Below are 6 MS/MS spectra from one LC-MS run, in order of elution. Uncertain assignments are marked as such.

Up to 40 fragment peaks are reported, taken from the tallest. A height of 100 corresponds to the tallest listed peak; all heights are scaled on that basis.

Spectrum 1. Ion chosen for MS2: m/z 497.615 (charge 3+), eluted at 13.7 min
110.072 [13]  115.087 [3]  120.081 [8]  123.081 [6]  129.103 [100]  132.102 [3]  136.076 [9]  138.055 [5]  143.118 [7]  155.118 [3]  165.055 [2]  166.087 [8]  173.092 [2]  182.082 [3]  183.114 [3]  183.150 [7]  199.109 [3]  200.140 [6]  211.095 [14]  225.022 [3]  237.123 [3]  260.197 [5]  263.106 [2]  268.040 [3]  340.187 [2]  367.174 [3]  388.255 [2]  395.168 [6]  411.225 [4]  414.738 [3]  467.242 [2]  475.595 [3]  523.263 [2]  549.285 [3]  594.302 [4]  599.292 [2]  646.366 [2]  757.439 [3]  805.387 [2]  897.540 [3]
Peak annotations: 132.102 is y1; 260.197 is y2; 388.255 is y4; 897.540 is y9; 646.366 is y13²⁺; 200.140 is b2; 594.302 is b6; 467.242 is b9²⁺; 183.114 is b2-NH3; 110.072 is immonium H
First choice: AKGEAHPIEAVGAKL (very likely)

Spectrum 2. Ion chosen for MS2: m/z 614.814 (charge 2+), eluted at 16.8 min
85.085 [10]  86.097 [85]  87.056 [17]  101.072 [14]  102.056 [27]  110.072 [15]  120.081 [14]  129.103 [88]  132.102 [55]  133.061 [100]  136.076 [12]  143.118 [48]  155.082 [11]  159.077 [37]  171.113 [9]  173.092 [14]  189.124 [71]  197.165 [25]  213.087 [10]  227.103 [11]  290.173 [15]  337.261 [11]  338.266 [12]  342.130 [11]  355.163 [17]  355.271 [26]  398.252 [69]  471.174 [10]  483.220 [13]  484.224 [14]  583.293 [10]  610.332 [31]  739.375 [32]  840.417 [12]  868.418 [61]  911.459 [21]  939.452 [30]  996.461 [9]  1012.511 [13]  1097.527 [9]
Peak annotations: 132.102 is y1; 189.124 is y2; 290.173 is y3; 398.252 is b3; 610.332 is b5; 739.375 is b6; 868.418 is b7; 939.452 is b8; 1097.527 is b10; 171.113 is y2-H2O; 840.417 is a7; 911.459 is a8; 155.082 is internal AT-H2O; 159.077 is internal TG; 173.092 is internal AT; 213.087 is internal PD; 342.130 is internal PDE; 471.174 is internal PDEE; 86.097 is immonium L/I; 101.072 is immonium Q; 102.056 is immonium E
First choice: RIQPDEEATGL (near certain)

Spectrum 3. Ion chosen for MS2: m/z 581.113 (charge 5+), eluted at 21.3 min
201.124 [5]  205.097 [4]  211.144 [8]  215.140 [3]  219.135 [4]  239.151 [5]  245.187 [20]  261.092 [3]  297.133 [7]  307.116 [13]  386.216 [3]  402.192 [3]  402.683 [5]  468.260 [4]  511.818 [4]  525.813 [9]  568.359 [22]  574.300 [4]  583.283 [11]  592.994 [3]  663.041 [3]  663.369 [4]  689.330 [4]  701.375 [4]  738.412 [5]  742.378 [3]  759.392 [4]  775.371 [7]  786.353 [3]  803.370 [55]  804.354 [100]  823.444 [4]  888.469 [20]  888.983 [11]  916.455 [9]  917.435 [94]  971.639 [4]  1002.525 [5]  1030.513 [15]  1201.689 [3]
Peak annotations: 971.639 is y8; 1201.689 is y10; 738.412 is y12²⁺; 888.469 is y15²⁺; 468.260 is b4; 583.283 is b5; 803.370 is b7; 402.192 is b7²⁺; 916.455 is b8; 239.151 is b2-NH3; 786.353 is b7-NH3; 775.371 is a7
First choice: VRPDDYGIPITAQHHDDKTVRNIKL (very likely)

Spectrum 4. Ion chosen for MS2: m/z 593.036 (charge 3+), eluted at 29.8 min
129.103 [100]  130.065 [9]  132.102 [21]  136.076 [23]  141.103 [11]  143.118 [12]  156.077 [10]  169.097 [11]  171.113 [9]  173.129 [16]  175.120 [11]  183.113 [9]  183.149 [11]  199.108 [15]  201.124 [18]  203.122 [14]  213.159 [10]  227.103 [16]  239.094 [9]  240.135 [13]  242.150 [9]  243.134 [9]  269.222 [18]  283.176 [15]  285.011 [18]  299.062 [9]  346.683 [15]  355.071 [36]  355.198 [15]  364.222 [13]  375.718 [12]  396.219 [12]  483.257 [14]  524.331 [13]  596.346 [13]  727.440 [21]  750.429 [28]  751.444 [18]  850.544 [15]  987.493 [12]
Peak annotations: 132.102 is y1; 727.440 is y6; 364.222 is y6²⁺; 283.176 is b3; 850.544 is b8
First choice: PGKILLEVVTPEKQLL (very likely)

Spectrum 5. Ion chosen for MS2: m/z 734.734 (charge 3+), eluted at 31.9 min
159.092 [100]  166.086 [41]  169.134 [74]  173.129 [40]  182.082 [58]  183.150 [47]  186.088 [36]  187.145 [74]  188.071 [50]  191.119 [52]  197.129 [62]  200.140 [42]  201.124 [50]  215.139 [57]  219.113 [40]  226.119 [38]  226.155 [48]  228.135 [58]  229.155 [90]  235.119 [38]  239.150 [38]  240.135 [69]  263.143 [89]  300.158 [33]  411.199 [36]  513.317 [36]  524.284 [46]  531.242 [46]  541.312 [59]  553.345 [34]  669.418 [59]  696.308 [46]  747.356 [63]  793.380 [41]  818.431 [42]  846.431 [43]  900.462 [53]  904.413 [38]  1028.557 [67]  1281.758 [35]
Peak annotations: 263.143 is y2; 793.380 is y7; 541.312 is b5; 1281.758 is b12; 904.413 is y8-NH3; 226.119 is b2-NH3; 411.199 is b4-NH3; 524.284 is b5-NH3; 513.317 is a5; 300.158 is internal IAD
First choice: KNANIKTIADLVQKSEGEML (very likely)

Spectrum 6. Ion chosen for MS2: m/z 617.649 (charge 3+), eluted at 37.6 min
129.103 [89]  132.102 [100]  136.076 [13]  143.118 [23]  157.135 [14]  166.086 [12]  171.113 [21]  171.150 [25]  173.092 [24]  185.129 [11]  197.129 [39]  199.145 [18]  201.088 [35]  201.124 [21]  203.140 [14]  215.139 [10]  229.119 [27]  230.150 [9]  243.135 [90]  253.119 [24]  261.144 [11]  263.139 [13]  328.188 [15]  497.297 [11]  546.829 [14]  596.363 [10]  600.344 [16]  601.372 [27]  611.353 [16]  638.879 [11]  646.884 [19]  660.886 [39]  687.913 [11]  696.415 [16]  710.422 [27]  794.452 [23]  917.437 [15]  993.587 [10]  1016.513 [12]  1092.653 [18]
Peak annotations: 132.102 is y1; 600.344 is b6; 917.437 is b9; 1016.513 is b10
First choice: KDGSVIMGEVIEM[Oxidation]SGGLL (toss-up)

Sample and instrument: The sample was obtained from Nitrospira moscoviensis. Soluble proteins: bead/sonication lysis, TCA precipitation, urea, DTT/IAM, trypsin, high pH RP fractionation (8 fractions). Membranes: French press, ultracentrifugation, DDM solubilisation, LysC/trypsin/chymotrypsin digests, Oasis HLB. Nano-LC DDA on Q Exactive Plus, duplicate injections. Conditions of this sample: strain: M-1; genome: NZ_CP011801.1; material: cells; medium: NOB mineral salts medium with nitrite; setting: membrane bioreactor, steady state; extract: membrane protein fraction (DDM solubilised). Digestion protease: chymotrypsin.